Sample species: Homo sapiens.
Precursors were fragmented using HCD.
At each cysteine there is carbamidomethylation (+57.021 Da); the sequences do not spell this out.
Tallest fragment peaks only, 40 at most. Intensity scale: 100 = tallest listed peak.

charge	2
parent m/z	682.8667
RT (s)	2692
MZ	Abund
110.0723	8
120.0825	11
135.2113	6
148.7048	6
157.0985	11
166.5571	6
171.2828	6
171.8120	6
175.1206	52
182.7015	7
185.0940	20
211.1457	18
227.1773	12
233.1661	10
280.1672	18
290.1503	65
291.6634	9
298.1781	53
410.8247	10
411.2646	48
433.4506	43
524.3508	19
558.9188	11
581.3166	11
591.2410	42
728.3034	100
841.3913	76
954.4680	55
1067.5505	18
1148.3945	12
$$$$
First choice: SPLLILHGEDDR, probability 99%
Formula: C59H97N17O20; Mass error: +6.8 ppm; Share of listed intensity explained: 80%; Cleavages seen: 8 of 11; Protein match: Protein ABHD12B (ABHD12B, Q7Z5M8); Species: Homo sapiens; Order not fixed by the main ion series: S1-P2, G8-D10
Interpreted peaks: 110.0723 (immonium H); 157.0985 (a2); 175.1206 (y1); 185.0940 (b2); 211.1457 (PL internal); 227.1773 (LL internal); 280.1672 (b3-H2O); 290.1503 (y2); 298.1781 (b3); 411.2646 (b4); 524.3508 (b5); 591.2410 (y5); 728.3034 (y6); 841.3913 (y7); 954.4680 (y8); 1067.5505 (y9)